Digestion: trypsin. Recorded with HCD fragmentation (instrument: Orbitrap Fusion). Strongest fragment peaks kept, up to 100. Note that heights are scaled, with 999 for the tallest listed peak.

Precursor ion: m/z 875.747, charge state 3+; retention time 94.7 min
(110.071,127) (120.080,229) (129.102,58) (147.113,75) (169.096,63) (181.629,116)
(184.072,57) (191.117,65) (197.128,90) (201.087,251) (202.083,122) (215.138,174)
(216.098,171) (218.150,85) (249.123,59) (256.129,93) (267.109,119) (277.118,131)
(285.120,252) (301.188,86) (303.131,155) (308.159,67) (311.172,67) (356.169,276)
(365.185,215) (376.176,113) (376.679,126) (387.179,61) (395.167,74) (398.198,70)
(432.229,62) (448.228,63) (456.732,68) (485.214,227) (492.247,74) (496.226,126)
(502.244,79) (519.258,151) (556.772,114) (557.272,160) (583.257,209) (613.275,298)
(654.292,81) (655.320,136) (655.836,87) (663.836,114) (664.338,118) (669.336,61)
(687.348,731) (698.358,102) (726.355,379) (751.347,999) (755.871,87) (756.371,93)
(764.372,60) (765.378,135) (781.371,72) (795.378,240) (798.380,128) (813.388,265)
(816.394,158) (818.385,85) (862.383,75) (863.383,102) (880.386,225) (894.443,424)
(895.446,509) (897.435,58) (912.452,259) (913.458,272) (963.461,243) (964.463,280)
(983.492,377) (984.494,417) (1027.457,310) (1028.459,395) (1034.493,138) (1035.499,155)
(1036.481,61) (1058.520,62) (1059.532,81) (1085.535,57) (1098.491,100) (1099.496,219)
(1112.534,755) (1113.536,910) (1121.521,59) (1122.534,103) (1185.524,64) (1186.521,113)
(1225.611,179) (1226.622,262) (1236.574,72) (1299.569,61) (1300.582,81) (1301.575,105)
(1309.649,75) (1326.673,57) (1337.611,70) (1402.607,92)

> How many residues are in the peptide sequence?
24 amino acid residues.

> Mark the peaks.
147.113 is y1, 218.150 is y2, 365.185 is y3, 496.226 is y4, 583.257 is y5, 654.292 is y6, 751.347 is y7, 376.176 is y7^2+, 880.386 is y8, 1027.457 is y9, 1098.491 is y10, 1185.524 is y11, 1299.569 is y12, 356.169 is b3, 485.214 is b4, 613.275 is b5, 726.355 is b6, 813.388 is b7, 912.452 is b8, 456.732 is b8^2+, 983.492 is b9, 492.247 is b9^2+, 1112.534 is b10, 556.772 is b10^2+, 1225.611 is b11, 1326.673 is b12, 663.836 is b12^2+, 764.372 is b14^2+, 129.102 is y1-H2O, 301.188 is y3-CH4SO, 432.229 is y4-CH4SO, 519.258 is y5-CH4SO, 687.348 is y7-CH4SO, 816.394 is y8-CH4SO, 862.383 is y8-H2O, 963.461 is y9-CH4SO, 1034.493 is y10-CH4SO, 1121.521 is y11-CH4SO, 795.378 is b7-H2O, 894.443 is b8-H2O, 1309.649 is b12-NH3, 655.320 is b12-NH3^2+, 191.117 is a2, 698.358 is a6, 169.096 is int. PA, 184.072 is int. NS-H2O, 197.128 is int. IT-H2O, 201.087 is int. AE, 202.083 is int. NS, 215.138 is int. IT, 216.098 is int. TN, 249.123 is int. FE-CO, 256.129 is int. PAS, 267.109 is int. HE, 277.118 is int. FE, 285.120 is int. TNS-H2O, 303.131 is int. TNS, 395.167 is int. HEQ, 110.071 is Imm-H, 120.080 is Imm-F, 664.338 is b12^2+ isotope, 913.458 is b8 isotope, 964.463 is y9-CH4SO isotope, 984.494 is b9 isotope, 1028.459 is y9 isotope, 1035.499 is y10-CH4SO isotope, 1113.536 is b10 isotope, 1226.622 is b11 isotope, 1300.582 is y12 isotope, 1301.575 is y12 2nd isotope

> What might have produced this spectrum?
AFHEQLSVAEITNSAFEPASMM[Oxidation]AK - probable, 95%

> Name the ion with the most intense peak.
It is y7 at m/z 751.347: the last 7 residues (PASMMAK), charge 1+.

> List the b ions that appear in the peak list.
b3, b4, b5, b6, b7, b8, b9, b10, b11, b12 and b14.

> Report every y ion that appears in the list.
y1, y2, y3, y4, y5, y6, y7, y8, y9, y10, y11 and y12.

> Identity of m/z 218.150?
That peak, m/z 218.150, is y2: the last 2 residues (AK), charge 1+.